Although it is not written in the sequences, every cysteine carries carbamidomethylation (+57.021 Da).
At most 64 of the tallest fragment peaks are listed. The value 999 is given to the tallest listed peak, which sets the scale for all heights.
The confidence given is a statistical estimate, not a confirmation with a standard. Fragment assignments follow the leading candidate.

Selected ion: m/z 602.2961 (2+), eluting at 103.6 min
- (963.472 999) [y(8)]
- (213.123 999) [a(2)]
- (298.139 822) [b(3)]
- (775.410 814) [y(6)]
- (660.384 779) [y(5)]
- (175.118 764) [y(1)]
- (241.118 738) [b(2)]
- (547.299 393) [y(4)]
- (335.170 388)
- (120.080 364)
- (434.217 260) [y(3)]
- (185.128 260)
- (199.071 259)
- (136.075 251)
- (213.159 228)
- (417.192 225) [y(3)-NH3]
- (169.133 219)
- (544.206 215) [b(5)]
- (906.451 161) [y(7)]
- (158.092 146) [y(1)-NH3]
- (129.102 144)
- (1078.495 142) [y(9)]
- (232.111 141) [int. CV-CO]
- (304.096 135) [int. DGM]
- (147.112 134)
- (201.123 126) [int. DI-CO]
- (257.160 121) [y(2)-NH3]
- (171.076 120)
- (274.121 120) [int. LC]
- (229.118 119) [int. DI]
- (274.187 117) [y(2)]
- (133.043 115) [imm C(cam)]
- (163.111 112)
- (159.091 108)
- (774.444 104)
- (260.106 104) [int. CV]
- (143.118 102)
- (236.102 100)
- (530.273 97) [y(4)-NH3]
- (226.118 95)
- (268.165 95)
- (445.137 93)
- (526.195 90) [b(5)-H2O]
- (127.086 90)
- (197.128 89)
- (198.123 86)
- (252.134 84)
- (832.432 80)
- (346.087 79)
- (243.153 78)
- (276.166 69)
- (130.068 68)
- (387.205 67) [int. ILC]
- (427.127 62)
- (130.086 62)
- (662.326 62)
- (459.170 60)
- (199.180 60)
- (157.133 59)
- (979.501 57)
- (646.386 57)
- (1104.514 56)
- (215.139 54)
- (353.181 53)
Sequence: (+26.02)-VDGMDILCVR (prob. 90%)
Modifications: an acetaldehyde adduct on the N-terminus | Monoisotopic mass: 1202.5788 Da | Intensity explained: 66% | Cleavages seen: 9 of 9 | Organism: Homo sapiens | Order not shown by the fragments: none

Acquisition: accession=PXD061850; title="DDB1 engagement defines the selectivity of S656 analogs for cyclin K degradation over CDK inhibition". In terms of species, the sample is from Homo sapiens. Sample conditions: strain: OCI-AML5; material: cells. Cleaved with trypsin. Instrument and fragmentation method: Q Exactive HF, HCD.